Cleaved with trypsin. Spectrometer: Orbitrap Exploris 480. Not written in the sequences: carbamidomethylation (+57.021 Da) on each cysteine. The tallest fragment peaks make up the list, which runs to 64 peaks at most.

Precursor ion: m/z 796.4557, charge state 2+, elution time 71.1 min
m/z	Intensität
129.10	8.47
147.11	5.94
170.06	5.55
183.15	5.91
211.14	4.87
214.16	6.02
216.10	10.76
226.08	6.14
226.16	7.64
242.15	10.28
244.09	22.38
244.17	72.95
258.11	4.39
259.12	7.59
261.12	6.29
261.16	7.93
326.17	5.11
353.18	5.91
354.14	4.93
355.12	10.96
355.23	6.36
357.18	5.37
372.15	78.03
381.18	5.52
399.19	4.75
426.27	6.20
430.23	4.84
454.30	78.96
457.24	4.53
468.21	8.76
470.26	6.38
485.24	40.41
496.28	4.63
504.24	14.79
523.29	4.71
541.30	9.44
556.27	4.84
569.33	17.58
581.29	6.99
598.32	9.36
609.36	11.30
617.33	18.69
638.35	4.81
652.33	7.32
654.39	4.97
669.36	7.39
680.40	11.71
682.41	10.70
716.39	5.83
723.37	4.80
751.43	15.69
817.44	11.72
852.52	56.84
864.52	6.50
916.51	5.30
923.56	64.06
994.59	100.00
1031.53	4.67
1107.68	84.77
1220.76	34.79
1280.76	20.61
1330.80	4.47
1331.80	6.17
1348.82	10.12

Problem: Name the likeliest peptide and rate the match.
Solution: NEQLLAAGLLDPIPK
Conf.: secure, 99%

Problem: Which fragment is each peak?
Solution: 129.10: y1-H2O, 147.11: y1, 183.15: internal-PI-CO, 211.14: internal-PI, 214.16: internal-QL-CO, 216.10: a2, 226.08: b2-H2O, 226.16: y2-H2O, 242.15: internal-QL, 244.09: b2, 244.17: y2, 258.11: internal-EQ, 326.17: internal-LDP, 354.14: b3-H2O, 355.12: b3-NH3, 355.23: internal-QLL, 372.15: b3, 426.27: internal-QLLA, 454.30: y4, 457.24: a4, 468.21: b4-NH3, 485.24: b4, 569.33: y5, 581.29: b5-NH3, 598.32: b5, 652.33: b6-NH3, 669.36: b6, 682.41: y6, 723.37: b7-NH3, 852.52: y8, 923.56: y9, 994.59: y10, 1107.68: y11, 1220.76: y12, 1330.80: y13-H2O, 1331.80: y13-NH3, 1348.82: y13

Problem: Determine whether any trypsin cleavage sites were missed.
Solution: Missed sites: 0.

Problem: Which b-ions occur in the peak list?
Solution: b2, b3, b4, b5 and b6.

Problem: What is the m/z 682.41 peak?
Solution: That's y6 at m/z 682.41, in other words the last 6 residues (LDPIPK), charge 1+.

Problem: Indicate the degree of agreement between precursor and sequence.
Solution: Calculation gives m/z 796.4563, hence an error of -0.8 ppm.